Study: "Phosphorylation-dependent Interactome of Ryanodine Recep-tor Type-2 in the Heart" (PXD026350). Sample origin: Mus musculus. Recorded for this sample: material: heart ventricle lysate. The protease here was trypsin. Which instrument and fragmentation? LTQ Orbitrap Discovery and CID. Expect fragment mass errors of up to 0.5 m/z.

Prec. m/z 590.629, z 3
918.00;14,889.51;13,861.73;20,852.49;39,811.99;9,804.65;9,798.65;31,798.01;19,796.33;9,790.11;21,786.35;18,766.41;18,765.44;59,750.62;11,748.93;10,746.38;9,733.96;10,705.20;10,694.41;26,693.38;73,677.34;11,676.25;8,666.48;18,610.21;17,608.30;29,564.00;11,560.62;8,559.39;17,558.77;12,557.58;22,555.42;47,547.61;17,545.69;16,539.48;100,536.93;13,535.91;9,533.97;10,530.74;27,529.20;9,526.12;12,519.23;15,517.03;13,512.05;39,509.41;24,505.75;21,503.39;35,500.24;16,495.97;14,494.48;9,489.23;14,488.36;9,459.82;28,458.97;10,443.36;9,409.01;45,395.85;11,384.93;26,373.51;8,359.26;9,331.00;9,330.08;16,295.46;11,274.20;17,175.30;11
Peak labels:
175.30 → y1
274.20 → y2
765.44 → y6
852.49 → y7
539.48 → y9^2+
693.38 → b6
395.85 → b7^2+
459.82 → b8^2+
503.39 → b9^2+
748.93 → b13^2+
798.65 → b14^2+
494.48 → b4 or b9-H2O^2+
694.41 → b6 13C
766.41 → y6 13C
Candidate: [Carbamidomethyl]-VLHSQAPQSSM[Oxidation]QEVR
Certainty: 45%
Could also be: VLH[Carbamidomethyl]SQAPQSSM[Oxidation]QEVR - 20%